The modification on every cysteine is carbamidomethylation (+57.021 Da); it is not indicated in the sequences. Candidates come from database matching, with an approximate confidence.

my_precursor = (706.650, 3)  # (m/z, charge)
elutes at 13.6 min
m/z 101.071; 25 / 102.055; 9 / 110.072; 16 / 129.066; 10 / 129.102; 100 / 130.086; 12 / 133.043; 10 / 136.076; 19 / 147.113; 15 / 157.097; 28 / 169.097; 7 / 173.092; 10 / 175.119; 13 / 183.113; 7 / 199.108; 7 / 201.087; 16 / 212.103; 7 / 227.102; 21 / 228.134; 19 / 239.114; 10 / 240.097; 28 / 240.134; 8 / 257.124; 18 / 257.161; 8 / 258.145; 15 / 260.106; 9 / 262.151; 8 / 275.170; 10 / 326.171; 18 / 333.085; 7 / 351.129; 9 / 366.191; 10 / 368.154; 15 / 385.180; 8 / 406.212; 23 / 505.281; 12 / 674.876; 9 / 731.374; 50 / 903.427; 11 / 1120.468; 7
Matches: {"GVAEQQQQQGCGDPEVMQK isolated at M+1": 0.70, "anything else": 0.30}
Measured neutral mass: 2116.928 Da (M+1 peak)
Fragment assignments: 147.113 y1, 275.170 y2, 406.212 y3, 505.281 y4, 731.374 y6, 366.191 y6²⁺, 903.427 y8, 1120.468 y10, 157.097 b2, 228.134 b3, 130.086 y1-NH3, 257.161 y2-H2O, 258.145 y2-NH3, 129.102 a2, 173.092 int. AE-CO, 199.108 int. PE-CO, 201.087 int. AE, 227.102 int. PE, 257.124 int. QQ, 260.106 int. MQ, 326.171 int. PEV, 333.085 int. CGD, 385.180 int. QQQ, 101.071 Imm-Q, 102.055 Imm-E, 133.043 Imm-C(cam)

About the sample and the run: The sample was taken from Homo sapiens. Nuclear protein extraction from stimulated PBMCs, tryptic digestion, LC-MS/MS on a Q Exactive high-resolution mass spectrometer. The sample: material: peripheral blood mononuclear cells; treatment: inflammatory stimulation; extract: nuclear proteins; method: Q Exactive LC-MS/MS. The digest was prepared with trypsin. Fragment ions were generated by HCD.